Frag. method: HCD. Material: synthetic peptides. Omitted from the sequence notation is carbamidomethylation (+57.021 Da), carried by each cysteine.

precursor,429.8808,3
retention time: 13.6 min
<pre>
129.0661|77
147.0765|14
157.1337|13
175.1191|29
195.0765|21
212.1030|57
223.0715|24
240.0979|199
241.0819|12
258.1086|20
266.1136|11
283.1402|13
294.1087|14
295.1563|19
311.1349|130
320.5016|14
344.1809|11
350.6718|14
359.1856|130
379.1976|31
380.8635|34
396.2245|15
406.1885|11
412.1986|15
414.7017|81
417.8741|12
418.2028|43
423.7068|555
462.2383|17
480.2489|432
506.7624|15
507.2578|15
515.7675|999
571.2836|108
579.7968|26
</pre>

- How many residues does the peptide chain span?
  10 amino acid residues.

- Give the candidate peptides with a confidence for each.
  EQALEQERER (high)

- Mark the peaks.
  y1 +R at 175.1191, y4^2+ +ERE at 295.1563, y5^2+ +Q at 359.1856, y6^2+ +E at 423.7068, y7^2+ +L at 480.2489, y7^3+ at 320.5016, y8^2+ +A at 515.7675, y8^3+ at 344.1809, y9^2+ +Q at 579.7968, b2 +EQ at 258.1086, y5-17^2+ at 350.6718, y6-18^2+ at 414.7017, y8-18^2+ at 506.7624, y8-17^2+ at 507.2578, b2-18 at 240.0979, b2-17 at 241.0819, b3-18 at 311.1349